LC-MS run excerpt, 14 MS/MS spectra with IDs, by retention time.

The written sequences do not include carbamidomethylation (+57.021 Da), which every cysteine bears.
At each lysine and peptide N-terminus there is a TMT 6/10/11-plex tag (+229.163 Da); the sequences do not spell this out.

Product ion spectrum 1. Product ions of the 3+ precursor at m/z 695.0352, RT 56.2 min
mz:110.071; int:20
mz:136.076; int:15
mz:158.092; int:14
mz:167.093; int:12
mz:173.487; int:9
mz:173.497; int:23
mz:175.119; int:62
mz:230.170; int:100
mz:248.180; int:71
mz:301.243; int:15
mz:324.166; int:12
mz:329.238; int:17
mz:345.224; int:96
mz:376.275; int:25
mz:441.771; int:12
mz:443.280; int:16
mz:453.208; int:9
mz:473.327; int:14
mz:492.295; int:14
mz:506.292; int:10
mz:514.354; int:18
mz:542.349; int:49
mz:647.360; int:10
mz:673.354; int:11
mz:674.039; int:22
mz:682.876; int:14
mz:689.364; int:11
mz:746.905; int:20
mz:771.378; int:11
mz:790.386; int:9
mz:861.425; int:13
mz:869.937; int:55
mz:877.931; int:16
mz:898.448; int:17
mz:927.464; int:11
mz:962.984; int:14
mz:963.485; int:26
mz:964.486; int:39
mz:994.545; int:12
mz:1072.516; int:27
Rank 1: VGGVPSREPNAAQMDGLR
Match probability: 99%
Mods: only the fixed ones
Calculated monoisotopic mass: 2082.0843 Da
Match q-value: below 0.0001
Organism: Sus scrofa
Neutral mass: 2082.084 Da
Assignments: 158.092 (y(1)-NH3), 175.119 (y(1)), 230.170 (cleaved tag), 301.243 (a(1)), 329.238 (b(1)), 345.224 (y(3)), 441.771 (b(7)^2), 443.280 (b(3)), 506.292 (b(8)^2), 514.354 (a(4)), 542.349 (b(4)), 647.360 (b(11)^2), 682.876 (b(12)^2), 689.364 (precursor-NH3^3), 746.905 (b(13)^2), 771.378 (y(14)^2), 790.386 (y(7)), 861.425 (y(8)), 869.937 (b(15)^2), 877.931 (y(17)^2), 898.448 (b(16)^2), 994.545 (b(8)-NH3), 1072.516 (y(10))

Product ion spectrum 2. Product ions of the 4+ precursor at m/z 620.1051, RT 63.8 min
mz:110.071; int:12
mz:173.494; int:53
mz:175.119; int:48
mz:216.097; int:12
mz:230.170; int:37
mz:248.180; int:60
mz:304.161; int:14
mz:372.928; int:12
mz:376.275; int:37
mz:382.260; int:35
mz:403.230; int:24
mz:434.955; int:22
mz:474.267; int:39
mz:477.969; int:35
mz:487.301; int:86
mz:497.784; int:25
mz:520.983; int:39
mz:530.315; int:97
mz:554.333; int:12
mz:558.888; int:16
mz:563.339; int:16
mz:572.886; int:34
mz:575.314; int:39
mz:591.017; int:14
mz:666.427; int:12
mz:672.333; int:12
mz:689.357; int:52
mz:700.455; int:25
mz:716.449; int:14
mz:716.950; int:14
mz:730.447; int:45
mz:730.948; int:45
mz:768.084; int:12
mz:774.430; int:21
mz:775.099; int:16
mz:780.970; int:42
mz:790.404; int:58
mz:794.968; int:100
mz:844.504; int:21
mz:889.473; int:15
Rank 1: KKAEWEEVTNTAVER
Match probability: 99%
Mods: only the fixed ones
Calculated monoisotopic mass: 2476.3894 Da
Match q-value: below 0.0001
Neutral mass: 2476.391 Da
Assignments: 175.119 (y(1)), 216.097 (internal-TN), 230.170 (cleaved tag), 304.161 (y(2)), 382.260 (b(4)^3), 403.230 (y(3)), 474.267 (y(4)), 487.301 (b(6)^3), 530.315 (b(7)^3), 563.339 (b(8)^3), 572.886 (b(4)^2), 575.314 (y(5)), 672.333 (y(6)-NH3), 689.357 (y(6)), 730.447 (b(6)^2), 730.948 (b(6)^2 13C), 790.404 (y(7)), 794.968 (b(7)^2), 844.504 (b(8)^2), 889.473 (y(8))

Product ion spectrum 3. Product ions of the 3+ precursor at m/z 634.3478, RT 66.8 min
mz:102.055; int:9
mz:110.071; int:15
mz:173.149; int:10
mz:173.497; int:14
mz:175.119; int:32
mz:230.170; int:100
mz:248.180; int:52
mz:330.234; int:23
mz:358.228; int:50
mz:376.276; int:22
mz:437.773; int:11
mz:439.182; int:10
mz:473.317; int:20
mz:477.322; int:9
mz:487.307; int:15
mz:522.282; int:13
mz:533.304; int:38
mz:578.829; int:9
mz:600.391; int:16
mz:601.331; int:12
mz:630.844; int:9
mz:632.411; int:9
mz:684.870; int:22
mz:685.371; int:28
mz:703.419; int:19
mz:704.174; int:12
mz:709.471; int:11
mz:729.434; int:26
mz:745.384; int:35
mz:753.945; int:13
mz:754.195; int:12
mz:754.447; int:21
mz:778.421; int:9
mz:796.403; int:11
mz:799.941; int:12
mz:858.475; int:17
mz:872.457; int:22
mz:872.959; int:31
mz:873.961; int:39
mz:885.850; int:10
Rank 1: GISLEEAARPDVSATR
Match probability: 90%
Mods: only the fixed ones
Calculated monoisotopic mass: 1900.0217 Da
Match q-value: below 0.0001
Neutral mass: 1900.022 Da
Assignments: 102.055 (immonium E), 175.119 (y(1)), 230.170 (cleaved tag), 487.307 (b(3)), 522.282 (y(10)^2), 533.304 (y(5)), 578.829 (b(9)^2), 600.391 (b(4)), 684.870 (b(11)^2), 685.371 (b(11)^2 13C), 729.434 (b(5)), 745.384 (y(7)), 858.475 (b(6))

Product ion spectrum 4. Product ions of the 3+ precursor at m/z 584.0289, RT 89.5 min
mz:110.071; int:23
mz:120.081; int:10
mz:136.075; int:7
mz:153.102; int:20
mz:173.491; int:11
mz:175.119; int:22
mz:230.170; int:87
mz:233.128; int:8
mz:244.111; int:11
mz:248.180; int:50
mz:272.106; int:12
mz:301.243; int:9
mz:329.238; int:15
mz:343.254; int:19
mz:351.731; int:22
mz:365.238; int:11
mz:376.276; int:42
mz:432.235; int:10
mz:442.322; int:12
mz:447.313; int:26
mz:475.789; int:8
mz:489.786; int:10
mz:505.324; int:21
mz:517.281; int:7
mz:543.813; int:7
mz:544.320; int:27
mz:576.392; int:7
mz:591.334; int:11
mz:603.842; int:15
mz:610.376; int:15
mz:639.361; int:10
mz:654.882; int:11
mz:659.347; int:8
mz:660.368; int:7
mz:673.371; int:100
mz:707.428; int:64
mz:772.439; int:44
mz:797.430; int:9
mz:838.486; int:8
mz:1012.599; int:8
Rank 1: LVPSDEKFK
Match probability: 90%
Mods: only the fixed ones
Calculated monoisotopic mass: 1749.0645 Da
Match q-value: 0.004
Neutral mass: 1749.065 Da
Assignments: 120.081 (immonium F), 230.170 (cleaved tag), 343.254 (b(1)), 376.276 (y(1)), 442.322 (b(2)), 505.324 (y(4)^2), 654.882 (y(7)^2)

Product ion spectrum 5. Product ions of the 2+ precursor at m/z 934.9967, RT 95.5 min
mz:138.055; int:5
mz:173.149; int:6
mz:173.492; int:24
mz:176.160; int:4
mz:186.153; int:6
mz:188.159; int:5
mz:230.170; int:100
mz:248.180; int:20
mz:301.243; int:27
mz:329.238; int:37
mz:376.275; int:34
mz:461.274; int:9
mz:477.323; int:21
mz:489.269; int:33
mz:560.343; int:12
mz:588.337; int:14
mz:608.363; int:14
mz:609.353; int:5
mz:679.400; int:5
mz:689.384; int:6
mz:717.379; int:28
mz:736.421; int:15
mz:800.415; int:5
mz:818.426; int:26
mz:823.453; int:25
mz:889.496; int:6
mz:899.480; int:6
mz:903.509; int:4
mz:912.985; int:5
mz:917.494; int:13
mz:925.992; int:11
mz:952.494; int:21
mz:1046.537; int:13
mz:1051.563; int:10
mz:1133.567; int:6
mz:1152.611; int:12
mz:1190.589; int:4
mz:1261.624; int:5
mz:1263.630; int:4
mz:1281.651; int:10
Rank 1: VCVETVESGAMTK
Match probability: 99%
Mods: only the fixed ones
Calculated monoisotopic mass: 1867.9789 Da
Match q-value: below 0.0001
Neutral mass: 1867.979 Da
Assignments: 230.170 (cleaved tag), 301.243 (a(1)), 329.238 (b(1)), 376.275 (y(1)), 461.274 (a(2)), 477.323 (y(2)), 489.269 (b(2)), 560.343 (a(3)), 588.337 (b(3)), 608.363 (y(3)), 679.400 (y(4)), 689.384 (a(4)), 717.379 (b(4)), 736.421 (y(5)), 800.415 (b(5)-H2O), 818.426 (b(5)), 823.453 (y(6)), 889.496 (a(6)), 899.480 (b(6)-H2O), 917.494 (b(6)), 925.992 (precursor-H2O^2), 952.494 (y(7)), 1046.537 (b(7)), 1051.563 (y(8)), 1133.567 (b(8)), 1152.611 (y(9)), 1190.589 (b(9)), 1261.624 (b(10)), 1281.651 (y(10))

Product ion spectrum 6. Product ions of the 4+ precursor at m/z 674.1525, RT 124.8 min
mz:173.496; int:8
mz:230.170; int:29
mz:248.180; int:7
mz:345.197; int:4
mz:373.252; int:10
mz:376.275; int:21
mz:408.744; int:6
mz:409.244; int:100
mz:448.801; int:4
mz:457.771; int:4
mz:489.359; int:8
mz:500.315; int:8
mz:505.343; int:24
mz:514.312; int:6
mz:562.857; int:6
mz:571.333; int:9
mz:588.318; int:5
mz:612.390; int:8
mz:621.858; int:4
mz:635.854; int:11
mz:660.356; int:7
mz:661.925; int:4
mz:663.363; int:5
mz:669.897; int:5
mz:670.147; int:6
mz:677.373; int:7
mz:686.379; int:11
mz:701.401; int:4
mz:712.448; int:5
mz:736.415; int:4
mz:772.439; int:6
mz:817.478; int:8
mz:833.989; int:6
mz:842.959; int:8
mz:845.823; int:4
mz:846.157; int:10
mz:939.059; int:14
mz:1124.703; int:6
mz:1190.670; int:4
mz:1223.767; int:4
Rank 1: NKDPLNETVVDLYKK picked at isotope +1
Match probability: 90%
Mods: only the fixed ones
Calculated monoisotopic mass: 2691.5982 Da
Neutral mass: 2692.581 Da (M+1 peak)
Assignments: 230.170 (cleaved tag), 376.275 (y(1)), 448.801 (y(3)^2), 505.343 (y(4)^2), 562.857 (y(5)^2), 612.390 (y(6)^2), 661.925 (y(7)^2), 677.373 (b(8)-NH3^2), 712.448 (y(8)^2), 833.989 (y(10)^2), 939.059 (y(12)^2), 1124.703 (y(5)), 1223.767 (y(6))

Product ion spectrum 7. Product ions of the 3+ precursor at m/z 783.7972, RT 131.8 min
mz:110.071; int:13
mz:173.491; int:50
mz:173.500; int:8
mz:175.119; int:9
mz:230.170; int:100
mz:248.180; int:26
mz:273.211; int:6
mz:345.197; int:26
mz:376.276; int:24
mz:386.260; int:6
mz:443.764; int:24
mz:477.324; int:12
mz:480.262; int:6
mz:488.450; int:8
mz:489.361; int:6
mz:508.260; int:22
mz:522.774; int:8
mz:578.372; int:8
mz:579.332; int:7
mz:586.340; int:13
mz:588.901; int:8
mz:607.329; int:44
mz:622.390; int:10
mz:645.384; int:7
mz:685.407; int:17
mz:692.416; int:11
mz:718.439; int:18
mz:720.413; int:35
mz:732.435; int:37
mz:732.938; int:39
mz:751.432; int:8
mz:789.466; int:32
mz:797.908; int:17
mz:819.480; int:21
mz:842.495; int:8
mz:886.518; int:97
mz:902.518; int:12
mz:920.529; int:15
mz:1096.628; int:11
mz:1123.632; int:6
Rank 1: DYVIVTWKPPNTTK
Match probability: 99%
Mods: only the fixed ones
Calculated monoisotopic mass: 2348.3713 Da
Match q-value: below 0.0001
Neutral mass: 2348.370 Da
Assignments: 230.170 (cleaved tag), 345.197 (b(1)), 376.276 (y(1)), 443.764 (y(6)^2), 477.324 (y(2)), 480.262 (a(2)), 508.260 (b(2)), 578.372 (y(3)), 579.332 (a(3)), 607.329 (b(3)), 622.390 (y(7)^2), 692.416 (y(4)), 720.413 (b(4)), 732.435 (b(8)^2), 732.938 (b(8)^2 13C), 789.466 (y(5)), 819.480 (b(5)), 886.518 (y(6)), 902.518 (b(6)-H2O), 920.529 (b(6))

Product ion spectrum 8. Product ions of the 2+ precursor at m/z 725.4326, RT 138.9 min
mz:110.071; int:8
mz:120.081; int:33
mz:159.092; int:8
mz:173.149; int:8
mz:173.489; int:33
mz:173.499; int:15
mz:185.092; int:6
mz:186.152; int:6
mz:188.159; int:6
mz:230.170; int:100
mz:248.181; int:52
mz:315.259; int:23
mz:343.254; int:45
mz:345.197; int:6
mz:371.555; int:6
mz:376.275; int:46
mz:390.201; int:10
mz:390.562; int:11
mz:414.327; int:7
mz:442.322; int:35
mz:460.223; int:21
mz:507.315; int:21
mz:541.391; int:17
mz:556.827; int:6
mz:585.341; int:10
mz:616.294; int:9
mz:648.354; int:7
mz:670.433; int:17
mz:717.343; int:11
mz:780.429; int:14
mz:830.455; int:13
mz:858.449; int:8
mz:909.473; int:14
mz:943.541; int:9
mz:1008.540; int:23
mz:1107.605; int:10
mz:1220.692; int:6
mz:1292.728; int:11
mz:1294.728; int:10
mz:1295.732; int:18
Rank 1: LVVECIMK
Match probability: 99%
Mods: only the fixed ones
Calculated monoisotopic mass: 1448.8501 Da
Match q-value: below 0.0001
Neutral mass: 1448.851 Da
Assignments: 230.170 (cleaved tag), 315.259 (a(1)), 343.254 (b(1)), 376.275 (y(1)), 414.327 (a(2)), 442.322 (b(2)), 507.315 (y(2)), 541.391 (b(3)), 670.433 (b(4)), 780.429 (y(4)), 830.455 (b(5)), 909.473 (y(5)), 943.541 (b(6)), 1008.540 (y(6)), 1107.605 (y(7))

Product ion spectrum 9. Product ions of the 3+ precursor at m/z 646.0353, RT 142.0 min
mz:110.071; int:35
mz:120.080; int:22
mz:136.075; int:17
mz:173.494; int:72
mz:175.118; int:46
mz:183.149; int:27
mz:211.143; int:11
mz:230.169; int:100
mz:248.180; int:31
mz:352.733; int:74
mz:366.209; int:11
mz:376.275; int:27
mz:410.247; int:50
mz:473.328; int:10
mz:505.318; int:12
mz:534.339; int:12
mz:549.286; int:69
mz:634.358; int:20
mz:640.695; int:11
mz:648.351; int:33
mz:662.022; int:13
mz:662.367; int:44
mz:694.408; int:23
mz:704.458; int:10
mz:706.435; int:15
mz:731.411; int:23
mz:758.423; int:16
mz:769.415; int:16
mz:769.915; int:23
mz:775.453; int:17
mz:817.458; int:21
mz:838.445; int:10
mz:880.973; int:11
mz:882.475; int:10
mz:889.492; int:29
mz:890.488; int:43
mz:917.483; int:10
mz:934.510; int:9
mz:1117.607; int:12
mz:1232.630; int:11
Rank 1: FGDLLNIDDTAKR
Match probability: 99%
Mods: only the fixed ones
Calculated monoisotopic mass: 1935.0831 Da
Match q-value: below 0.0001
Neutral mass: 1935.084 Da
Assignments: 120.080 (immonium F), 175.118 (y(1)), 230.169 (cleaved tag), 352.733 (y(4)^2), 410.247 (y(5)^2), 549.286 (b(3)), 662.367 (b(4)), 694.408 (y(10)^2), 704.458 (y(4)), 775.453 (b(5)), 889.492 (b(6)), 917.483 (y(6)-NH3), 934.510 (y(6)), 1117.607 (b(8)), 1232.630 (b(9))

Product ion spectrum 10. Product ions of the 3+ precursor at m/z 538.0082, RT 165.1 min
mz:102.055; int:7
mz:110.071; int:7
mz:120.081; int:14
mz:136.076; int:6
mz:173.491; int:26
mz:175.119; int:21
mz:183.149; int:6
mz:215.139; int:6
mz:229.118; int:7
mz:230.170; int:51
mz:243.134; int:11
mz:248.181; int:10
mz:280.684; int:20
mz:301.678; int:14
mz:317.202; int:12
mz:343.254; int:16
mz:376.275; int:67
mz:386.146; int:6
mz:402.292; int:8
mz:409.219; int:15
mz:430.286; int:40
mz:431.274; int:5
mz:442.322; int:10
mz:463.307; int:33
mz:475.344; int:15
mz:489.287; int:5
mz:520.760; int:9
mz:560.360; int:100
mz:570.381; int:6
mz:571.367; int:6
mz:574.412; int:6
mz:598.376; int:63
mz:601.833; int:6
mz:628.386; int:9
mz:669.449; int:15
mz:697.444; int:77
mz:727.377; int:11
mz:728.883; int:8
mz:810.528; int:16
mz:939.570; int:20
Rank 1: SIPAVLEIPSK
Match probability: 99%
Mods: only the fixed ones
Calculated monoisotopic mass: 1611.0013 Da
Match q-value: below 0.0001
Neutral mass: 1611.003 Da
Assignments: 102.055 (immonium E), 215.139 (internal-LE-CO), 230.170 (cleaved tag), 243.134 (internal-LE), 280.684 (y(3)^2), 317.202 (b(1)), 376.275 (y(1)), 402.292 (a(2)), 430.286 (b(2)), 463.307 (y(2)), 560.360 (y(3)), 570.381 (a(4)), 598.376 (b(4)), 669.449 (a(5)), 697.444 (b(5)), 810.528 (b(6)), 939.570 (b(7))

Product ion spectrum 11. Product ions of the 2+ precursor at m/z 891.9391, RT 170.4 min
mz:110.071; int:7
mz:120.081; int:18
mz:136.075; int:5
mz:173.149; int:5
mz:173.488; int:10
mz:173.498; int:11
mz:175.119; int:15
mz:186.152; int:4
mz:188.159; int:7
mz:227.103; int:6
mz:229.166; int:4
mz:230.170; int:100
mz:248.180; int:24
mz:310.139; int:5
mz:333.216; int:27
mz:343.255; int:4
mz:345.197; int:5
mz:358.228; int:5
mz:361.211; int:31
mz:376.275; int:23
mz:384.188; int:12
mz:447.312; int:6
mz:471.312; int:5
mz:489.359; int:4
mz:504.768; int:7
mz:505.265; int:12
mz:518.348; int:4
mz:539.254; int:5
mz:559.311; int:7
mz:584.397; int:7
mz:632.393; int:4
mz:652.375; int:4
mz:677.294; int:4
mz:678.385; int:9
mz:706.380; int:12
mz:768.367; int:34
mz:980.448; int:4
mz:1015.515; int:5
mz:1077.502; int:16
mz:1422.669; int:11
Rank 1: MPTFPPDYGFPER
Match probability: 99%
Mods: only the fixed ones
Calculated monoisotopic mass: 1781.8650 Da
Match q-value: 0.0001
Organism: Sus scrofa
Neutral mass: 1781.864 Da
Assignments: 120.081 (immonium F), 136.075 (immonium Y), 175.119 (y(1)), 227.103 (internal-PE), 230.170 (cleaved tag), 310.139 (internal-PPD), 333.216 (a(1)), 361.211 (b(1)), 384.188 (y(3)-NH3), 539.254 (y(9)^2), 559.311 (b(3)), 677.294 (internal-PPDYGF), 678.385 (a(4)), 706.380 (b(4)), 768.367 (y(6)), 980.448 (y(8)), 1015.515 (b(7)), 1077.502 (y(9)), 1422.669 (y(12))

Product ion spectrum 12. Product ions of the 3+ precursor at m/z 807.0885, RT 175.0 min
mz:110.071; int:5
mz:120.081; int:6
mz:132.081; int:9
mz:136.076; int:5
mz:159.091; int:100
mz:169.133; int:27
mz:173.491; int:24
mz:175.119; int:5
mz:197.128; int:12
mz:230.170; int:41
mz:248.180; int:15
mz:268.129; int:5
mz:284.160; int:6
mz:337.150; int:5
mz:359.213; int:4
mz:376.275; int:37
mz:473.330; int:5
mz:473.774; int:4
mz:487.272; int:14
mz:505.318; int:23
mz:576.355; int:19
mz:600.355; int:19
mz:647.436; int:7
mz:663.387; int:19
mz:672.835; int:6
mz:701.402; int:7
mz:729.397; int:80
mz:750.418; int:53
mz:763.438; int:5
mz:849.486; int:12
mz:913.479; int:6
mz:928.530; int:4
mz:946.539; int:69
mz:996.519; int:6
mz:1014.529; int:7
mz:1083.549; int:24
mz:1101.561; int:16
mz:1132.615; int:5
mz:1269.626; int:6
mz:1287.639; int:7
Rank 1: EQLEPSTSWWPVSSAEK
Match probability: 99%
Mods: only the fixed ones
Calculated monoisotopic mass: 2418.2473 Da
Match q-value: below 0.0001
Neutral mass: 2418.244 Da
Assignments: 159.091 (immonium W), 169.133 (internal-PV-CO), 197.128 (internal-PV), 230.170 (cleaved tag), 284.160 (internal-PVS), 359.213 (b(1)), 376.275 (y(1)), 473.774 (y(7)^2), 487.272 (b(2)), 505.318 (y(2)), 576.355 (y(3)), 600.355 (b(3)), 663.387 (y(4)), 701.402 (a(4)), 729.397 (b(4)), 750.418 (y(5)), 849.486 (y(6)), 913.479 (b(6)), 928.530 (y(7)-H2O), 946.539 (y(7)), 996.519 (b(7)-H2O), 1014.529 (b(7)), 1083.549 (b(8)-H2O), 1101.561 (b(8)), 1132.615 (y(8)), 1269.626 (b(9)-H2O), 1287.639 (b(9))

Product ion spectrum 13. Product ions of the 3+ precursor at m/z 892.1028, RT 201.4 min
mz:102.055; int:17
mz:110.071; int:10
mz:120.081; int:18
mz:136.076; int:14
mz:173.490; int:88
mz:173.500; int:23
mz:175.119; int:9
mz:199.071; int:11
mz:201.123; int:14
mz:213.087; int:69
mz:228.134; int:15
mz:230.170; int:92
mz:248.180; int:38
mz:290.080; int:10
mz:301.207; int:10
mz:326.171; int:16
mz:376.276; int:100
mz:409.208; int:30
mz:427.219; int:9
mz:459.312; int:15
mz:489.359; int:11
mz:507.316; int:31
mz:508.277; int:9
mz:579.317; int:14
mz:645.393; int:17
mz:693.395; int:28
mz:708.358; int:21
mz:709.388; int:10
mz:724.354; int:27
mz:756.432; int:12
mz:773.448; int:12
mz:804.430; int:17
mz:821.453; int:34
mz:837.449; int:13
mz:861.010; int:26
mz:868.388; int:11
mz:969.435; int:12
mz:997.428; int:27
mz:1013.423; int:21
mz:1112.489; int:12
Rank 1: AM(ox)FECEVSEPDITVQWMK
Match probability: 85%
Mods: oxidation on M2
Calculated monoisotopic mass: 2673.2894 Da
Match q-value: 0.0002
Neutral mass: 2673.287 Da
Assignments: 102.055 (immonium E), 120.081 (immonium F), 230.170 (cleaved tag), 301.207 (b(1)), 326.171 (internal-PDI), 376.276 (y(1)), 427.219 (internal-PDIT), 507.316 (y(2)), 693.395 (y(3)), 724.354 (b(4)), 804.430 (y(4)-NH3), 821.453 (y(4)), 1013.423 (b(6)), 1112.489 (b(7))

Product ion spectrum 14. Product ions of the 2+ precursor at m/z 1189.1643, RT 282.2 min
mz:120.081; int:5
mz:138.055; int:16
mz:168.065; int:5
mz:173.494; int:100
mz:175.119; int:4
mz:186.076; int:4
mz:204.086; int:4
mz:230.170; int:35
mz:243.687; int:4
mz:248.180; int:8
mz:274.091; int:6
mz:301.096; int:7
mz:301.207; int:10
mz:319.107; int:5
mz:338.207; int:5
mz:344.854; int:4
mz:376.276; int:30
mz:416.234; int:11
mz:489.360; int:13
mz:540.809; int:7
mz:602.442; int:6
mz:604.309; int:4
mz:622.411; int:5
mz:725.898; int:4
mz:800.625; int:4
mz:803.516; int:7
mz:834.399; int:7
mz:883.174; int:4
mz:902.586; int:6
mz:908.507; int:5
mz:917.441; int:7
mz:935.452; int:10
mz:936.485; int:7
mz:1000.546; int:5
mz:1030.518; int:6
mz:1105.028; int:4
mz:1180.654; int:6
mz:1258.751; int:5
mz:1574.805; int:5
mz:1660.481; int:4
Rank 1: ADSTTETIAENIVSNILK
Match probability: 99%
Mods: only the fixed ones
Calculated monoisotopic mass: 2376.3154 Da
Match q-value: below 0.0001
Neutral mass: 2376.314 Da
Assignments: 230.170 (cleaved tag), 301.207 (b(1)), 376.276 (y(1)), 416.234 (b(2)), 489.360 (y(2)), 602.442 (y(3)), 604.309 (b(4)), 803.516 (y(5)), 834.399 (b(6)), 902.586 (y(6)), 917.441 (b(7)-H2O), 935.452 (b(7)), 1030.518 (b(8)-H2O), 1180.654 (precursor-NH3^2), 1258.751 (y(9)), 1574.805 (b(13))

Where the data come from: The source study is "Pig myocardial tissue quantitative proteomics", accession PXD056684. organism=Sus scrofa domesticus. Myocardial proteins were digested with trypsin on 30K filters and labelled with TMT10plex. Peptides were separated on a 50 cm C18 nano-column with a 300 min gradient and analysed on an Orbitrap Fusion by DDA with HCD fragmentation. Proteins were subjected to digestion with trypsin. The measurements used Orbitrap Fusion as the mass spectrometer and HCD for fragmentation.